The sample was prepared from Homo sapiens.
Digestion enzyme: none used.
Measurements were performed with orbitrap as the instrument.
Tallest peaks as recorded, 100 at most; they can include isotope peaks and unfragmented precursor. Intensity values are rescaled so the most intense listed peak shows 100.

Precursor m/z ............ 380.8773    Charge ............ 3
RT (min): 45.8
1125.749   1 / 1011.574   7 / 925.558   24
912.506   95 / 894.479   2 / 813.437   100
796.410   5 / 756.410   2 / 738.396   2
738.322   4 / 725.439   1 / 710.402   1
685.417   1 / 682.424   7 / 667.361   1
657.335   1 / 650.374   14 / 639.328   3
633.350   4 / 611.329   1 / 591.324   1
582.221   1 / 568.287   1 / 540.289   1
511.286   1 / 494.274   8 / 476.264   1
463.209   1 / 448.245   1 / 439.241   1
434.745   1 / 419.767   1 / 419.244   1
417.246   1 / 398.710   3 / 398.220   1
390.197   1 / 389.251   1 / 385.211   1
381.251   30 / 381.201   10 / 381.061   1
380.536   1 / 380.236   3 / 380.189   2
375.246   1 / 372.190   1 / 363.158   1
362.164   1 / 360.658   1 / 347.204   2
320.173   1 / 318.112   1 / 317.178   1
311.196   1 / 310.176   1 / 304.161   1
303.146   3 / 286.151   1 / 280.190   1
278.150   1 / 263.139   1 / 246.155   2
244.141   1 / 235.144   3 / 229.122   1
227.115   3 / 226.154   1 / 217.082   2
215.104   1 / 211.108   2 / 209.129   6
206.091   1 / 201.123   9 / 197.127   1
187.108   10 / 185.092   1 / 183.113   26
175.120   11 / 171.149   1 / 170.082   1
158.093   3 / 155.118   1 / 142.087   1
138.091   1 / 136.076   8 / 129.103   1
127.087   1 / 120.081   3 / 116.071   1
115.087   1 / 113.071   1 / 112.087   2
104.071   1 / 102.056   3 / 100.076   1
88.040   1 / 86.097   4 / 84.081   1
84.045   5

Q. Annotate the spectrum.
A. 175.12 y1 | 246.16 y2 | 347.20 y3 | 494.27 y4 | 650.37 y5 | 813.44 y6 | 912.51 y7 | 1011.57 y8 | 158.09 y1-NH3 | 476.26 y4-H2O | 633.35 y5-NH3 | 317.18 y5-NH3++ | 796.41 y6-NH3 | 398.22 y6-H2O++ | 398.71 y6-NH3++ | 211.11 b2-H2O | 310.18 b3-H2O | 102.06 a1 | 201.12 a2 | 235.14 internal VY-CO | 263.14 internal VY | 320.17 internal YR | 419.24 internal VYR | 568.29 internal YRFT | 84.05 immonium E-H2O | 112.09 immonium R-NH3 | 120.08 immonium F | 136.08 immonium Y

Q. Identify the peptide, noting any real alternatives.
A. EVVYRFTAR
Estimated probability: 0.99

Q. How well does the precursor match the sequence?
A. The computed m/z is 380.8769; the error is therefore +1.2 ppm.

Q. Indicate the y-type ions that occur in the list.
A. y1, y2, y3, y4, y5, y6, y7 and y8.

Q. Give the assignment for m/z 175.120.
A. For m/z 175.120, the assignment is y1: the last residue (R), charge 1+.